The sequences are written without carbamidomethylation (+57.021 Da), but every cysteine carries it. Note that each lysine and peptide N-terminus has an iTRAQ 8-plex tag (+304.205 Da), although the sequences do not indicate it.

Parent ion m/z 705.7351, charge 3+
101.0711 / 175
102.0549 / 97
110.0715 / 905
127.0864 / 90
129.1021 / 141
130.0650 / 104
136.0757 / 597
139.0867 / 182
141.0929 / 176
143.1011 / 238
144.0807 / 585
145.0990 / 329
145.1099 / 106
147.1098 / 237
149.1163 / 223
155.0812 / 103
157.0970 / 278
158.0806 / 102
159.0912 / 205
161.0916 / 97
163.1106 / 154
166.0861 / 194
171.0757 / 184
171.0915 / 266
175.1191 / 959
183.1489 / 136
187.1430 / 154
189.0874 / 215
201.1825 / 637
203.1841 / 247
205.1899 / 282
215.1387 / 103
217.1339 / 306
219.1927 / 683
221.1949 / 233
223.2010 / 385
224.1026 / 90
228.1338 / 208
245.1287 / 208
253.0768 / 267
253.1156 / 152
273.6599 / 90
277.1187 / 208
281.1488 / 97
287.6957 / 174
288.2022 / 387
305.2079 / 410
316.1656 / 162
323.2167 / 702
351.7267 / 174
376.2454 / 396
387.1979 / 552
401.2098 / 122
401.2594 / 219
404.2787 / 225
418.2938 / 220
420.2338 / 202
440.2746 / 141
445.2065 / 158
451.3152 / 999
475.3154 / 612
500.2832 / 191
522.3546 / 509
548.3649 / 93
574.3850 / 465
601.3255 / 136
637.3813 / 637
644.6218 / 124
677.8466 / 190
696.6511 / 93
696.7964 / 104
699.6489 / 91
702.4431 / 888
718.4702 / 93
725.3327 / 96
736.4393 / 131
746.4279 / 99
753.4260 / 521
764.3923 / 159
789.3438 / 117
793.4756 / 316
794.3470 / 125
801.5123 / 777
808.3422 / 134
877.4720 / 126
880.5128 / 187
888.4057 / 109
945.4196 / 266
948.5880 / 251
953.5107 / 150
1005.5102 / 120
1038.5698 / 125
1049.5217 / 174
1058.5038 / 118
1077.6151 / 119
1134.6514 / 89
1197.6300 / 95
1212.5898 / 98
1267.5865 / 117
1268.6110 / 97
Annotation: 451.32 [y1], 702.44 [b4], 801.51 [b5], 637.38 [y3], 475.32 [b2], 522.35 [y2], 574.39 [b3], 376.25 [b1], 793.48 [y5], 948.59 [b6], 880.51 [y6], 101.07 [imm Q], 736.44 [y4], 1038.57 [y8], 1077.62 [b7], 102.05 [imm E], 1134.65 [b8]
Candidates:
  AVVQVFEGTSGVDAK - 99%
Formula: C80[13C]14H155N23[15N]2O29 | Calculated mass: 2114.1833 Da | Precursor error: +0.1 ppm | Share of listed intensity explained: 26% | Backbone bonds with an ion: 14 of 14 | Protein: Vacuolar ATP synthase subunit B K form (C7M84_017243, A0A423SKV8) | Residues: 72-86 | Protein's organism: Penaeus vannamei

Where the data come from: The sample derives from Penaeus vannamei. Recorded for this sample: material: hepatopancreas; treatment: white spot syndrome virus infection; time: 12 h post infection. Digestion enzyme: trypsin. Acquisition instrument: Q Exactive HF.